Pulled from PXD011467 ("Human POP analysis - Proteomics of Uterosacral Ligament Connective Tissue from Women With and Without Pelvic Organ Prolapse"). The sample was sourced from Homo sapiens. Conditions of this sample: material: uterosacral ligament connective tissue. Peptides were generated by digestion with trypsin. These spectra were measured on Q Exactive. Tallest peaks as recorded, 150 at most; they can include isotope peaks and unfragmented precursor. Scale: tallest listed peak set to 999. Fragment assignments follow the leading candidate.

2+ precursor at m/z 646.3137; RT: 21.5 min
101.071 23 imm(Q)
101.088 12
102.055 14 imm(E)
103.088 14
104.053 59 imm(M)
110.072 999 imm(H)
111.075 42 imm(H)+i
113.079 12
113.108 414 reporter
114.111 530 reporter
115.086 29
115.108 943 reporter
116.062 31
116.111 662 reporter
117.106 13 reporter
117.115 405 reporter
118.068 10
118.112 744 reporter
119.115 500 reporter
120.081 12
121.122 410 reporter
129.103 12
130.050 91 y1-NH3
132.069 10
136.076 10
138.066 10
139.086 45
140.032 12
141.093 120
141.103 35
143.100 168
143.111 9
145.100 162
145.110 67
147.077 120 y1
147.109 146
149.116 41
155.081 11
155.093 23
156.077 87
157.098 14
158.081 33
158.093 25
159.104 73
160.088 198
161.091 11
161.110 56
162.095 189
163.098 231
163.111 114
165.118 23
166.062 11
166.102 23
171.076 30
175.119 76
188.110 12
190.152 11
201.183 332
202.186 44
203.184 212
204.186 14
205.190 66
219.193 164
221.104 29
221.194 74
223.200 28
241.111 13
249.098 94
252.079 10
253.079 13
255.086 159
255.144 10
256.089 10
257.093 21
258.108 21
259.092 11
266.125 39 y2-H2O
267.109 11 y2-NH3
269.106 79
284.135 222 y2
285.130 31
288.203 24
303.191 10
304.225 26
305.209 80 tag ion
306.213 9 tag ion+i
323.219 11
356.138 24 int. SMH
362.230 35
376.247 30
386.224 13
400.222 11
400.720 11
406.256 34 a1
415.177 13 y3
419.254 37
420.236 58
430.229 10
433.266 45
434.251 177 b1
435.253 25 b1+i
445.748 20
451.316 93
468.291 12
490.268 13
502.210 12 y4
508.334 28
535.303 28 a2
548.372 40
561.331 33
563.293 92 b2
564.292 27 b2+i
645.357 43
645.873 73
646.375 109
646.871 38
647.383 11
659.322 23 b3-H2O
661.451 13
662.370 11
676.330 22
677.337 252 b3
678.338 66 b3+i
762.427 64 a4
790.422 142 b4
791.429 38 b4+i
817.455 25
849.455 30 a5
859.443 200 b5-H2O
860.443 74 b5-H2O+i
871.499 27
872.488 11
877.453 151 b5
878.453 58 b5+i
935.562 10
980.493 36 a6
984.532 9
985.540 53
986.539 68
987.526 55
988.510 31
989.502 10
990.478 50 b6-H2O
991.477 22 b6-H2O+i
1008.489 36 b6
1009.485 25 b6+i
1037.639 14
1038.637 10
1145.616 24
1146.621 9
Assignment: (itraq8)-EENLSMHQ
Confidence: 0.99
Next best: none
Modifications: an iTRAQ 8-plex tag on the N-terminus
Formula: C46[13C]7H86N15[15N]O19S
Mass error: -4.1 ppm
Bonds covered: 7 of 7
Measured neutral mass: 1290.613 Da